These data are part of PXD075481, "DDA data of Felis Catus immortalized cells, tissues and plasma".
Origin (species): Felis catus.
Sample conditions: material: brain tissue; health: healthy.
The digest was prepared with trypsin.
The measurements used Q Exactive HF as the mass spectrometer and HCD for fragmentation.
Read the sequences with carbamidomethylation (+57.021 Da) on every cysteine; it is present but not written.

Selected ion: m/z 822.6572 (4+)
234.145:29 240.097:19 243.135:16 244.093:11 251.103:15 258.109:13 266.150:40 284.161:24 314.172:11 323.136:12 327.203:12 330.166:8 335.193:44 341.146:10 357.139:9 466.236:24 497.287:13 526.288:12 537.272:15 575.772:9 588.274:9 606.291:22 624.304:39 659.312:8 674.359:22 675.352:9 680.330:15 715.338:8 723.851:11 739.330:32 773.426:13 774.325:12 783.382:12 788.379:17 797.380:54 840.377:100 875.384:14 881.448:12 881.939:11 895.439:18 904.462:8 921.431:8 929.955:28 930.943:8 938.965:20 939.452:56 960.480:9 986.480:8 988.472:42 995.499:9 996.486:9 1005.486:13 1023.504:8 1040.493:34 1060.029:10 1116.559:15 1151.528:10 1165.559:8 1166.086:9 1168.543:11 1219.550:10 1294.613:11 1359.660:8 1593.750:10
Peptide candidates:
* GQDTTRDTLKQDSFPVSLEQTVTDSAMTSK isolated at M+1 - fairly confident, 90%
Elemental formula: C136H224N38O54S
Theoretical neutral mass: 3285.5671 Da
Bond coverage: 20 of 29
Protein match: Microtubule-associated protein (MAP2, A0ABI7YUH5)
Location: 651-680
Species: Felis catus
Measured neutral mass: 3286.600 Da (M+1 peak)
Order not fixed by the main ion series: G1-R6, D7-T8, Q11-D12, P15-V16, S29-K30
Ions assigned:
234.145 29 y2
240.097 19 int EQ-H2O
243.135 16 int LE
244.093 11 int QD
251.103 15 unassigned
258.109 13 int EQ
266.150 40 int PVS-H2O
284.161 24 int PVS
314.172 11 unassigned
323.136 12 unassigned
327.203 12 unassigned
330.166 8 int DTL
335.193 44 y3
341.146 10 unassigned
357.139 9 unassigned
466.236 24 y4
497.287 13 unassigned
526.288 12 int PVSLE
537.272 15 y5
575.772 9 y11-H2O++
588.274 9 unassigned
606.291 22 y6-H2O
624.304 39 y6
659.312 8 b6
674.359 22 unassigned
675.352 9 unassigned
680.330 15 b12++
715.338 8 b13-NH3++
723.851 11 b13++
739.330 32 y7
773.426 13 unassigned
774.325 12 unassigned
783.382 12 b21+++
788.379 17 b14-H2O++
797.380 54 b14++
840.377 100 y8
875.384 14 b8
881.448 12 unassigned
881.939 11 unassigned
895.439 18 b16++
904.462 8 unassigned
921.431 8 y9-H2O
929.955 28 b17-H2O++
930.943 8 unassigned
938.965 20 b17++
939.452 56 y9
960.480 9 a9
986.480 8 b18-H2O++
988.472 42 b9
995.499 9 b18++
996.486 9 unassigned
1005.486 13 unassigned
1023.504 8 unassigned
1040.493 34 y10
1060.029 10 b19++
1116.559 15 b10
1151.528 10 y11-NH3
1165.559 8 b21-H2O++
1166.086 9 unassigned
1168.543 11 y11
1219.550 10 unassigned
1294.613 11 unassigned
1359.660 8 b12
1593.750 10 b14